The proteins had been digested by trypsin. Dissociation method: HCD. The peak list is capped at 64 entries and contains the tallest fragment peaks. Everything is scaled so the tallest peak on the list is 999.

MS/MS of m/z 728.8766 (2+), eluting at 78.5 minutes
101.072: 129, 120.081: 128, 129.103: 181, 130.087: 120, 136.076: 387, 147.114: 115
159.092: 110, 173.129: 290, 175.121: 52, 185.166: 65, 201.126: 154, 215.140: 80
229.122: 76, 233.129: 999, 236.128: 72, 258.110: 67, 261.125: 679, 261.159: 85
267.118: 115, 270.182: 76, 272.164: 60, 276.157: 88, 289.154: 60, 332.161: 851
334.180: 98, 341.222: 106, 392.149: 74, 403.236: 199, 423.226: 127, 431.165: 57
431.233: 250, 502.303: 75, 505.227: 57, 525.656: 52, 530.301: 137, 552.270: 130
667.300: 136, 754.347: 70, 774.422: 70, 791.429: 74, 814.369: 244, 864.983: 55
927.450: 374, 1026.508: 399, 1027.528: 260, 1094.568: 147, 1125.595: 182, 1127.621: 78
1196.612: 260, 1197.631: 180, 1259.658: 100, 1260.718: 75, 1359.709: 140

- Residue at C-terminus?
  K, lysine.

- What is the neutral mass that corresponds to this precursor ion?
  1455.739 Da, where the mass equals 2 times (m/z − 1.00728).

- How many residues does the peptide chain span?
  The peptide has 12 residues.

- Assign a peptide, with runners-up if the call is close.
  PYAVVLFDEFEK
Match confidence: 99%
Other possibilities: none

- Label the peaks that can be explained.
  120.08 Imm-F
129.10 y1-H2O
130.09 y1-NH3
136.08 Imm-Y
147.11 y1
233.13 a2
261.13 b2
270.18 internal AVV
276.16 y2
332.16 b3
334.18 internal YAV
392.15 internal FDE
403.24 a4
423.23 y3
431.23 b4
502.30 a5
530.30 b5
552.27 y4
667.30 y5
814.37 y6
927.45 y7
1026.51 y8
1125.60 y9
1196.61 y10
1359.71 y11

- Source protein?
  Heat shock protein 78, mitochondrial (HSP78, P33416), residues 606 to 617.